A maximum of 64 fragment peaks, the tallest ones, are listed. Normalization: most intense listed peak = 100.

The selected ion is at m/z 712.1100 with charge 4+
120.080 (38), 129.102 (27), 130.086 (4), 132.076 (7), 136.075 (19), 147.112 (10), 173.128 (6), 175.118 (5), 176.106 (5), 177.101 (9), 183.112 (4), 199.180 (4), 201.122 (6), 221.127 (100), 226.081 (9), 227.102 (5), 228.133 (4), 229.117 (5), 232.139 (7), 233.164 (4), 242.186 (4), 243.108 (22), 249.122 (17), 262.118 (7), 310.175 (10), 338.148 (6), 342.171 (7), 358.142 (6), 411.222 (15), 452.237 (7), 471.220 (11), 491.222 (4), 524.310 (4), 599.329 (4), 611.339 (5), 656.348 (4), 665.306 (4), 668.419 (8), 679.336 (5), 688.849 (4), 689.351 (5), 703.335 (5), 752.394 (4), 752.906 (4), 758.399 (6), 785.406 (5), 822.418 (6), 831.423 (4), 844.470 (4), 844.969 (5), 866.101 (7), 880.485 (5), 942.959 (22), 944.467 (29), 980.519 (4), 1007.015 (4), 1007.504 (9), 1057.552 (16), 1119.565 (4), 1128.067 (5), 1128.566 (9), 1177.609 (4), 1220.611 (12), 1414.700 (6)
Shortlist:
* TFNQVEIKPEMIGHYLGEFSITYK selected as M+1 | high, 90%
Formula: C132H198N30O38S
Explained intensity: 77%
Protein: Small ribosomal subunit protein uS19 (RPS15, P62841)
Protein positions: 101-124
Neutral mass: 2844.411 Da (M+1 peak)
Residues whose order the peaks leave open: T1-F2, N3-Q4, E6-I7, E10-I12, Y15-L16, G17-E18
What each peak is:
120.080 → F immonium
129.102 → y1-H2O
130.086 → y1-NH3
136.075 → Y immonium
147.112 → y1
173.128 → int(SI-CO)
183.112 → int(SI-H2O)
201.122 → int(SI)
221.127 → a2
227.102 → int(PE)
228.133 → int(QV)
229.117 → int(VE)
242.186 → int(IK)
243.108 → int(NQ)
249.122 → b2
262.118 → int(FN)
310.175 → y2
358.142 → int(PEM)
411.222 → y3
471.220 → int(NQVE)
491.222 → b4
524.310 → y4
611.339 → y5
665.306 → int(PEMIGH)
679.336 → y11(2+)
752.394 → y19(3+)
758.399 → y6
785.406 → y20(3+)
866.101 → y22(3+)
942.959 → y16(2+)
944.467 → y8
1007.015 → y17(2+)
1057.552 → b9
1119.565 → y19-NH3(2+)
1128.067 → y19(2+)
1128.566 → y19(2+) iso1
1177.609 → y20(2+)
1220.611 → y10
1414.700 → y12

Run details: Organism of origin: Homo sapiens. Protease used: trypsin. Precursor fragmentation: HCD.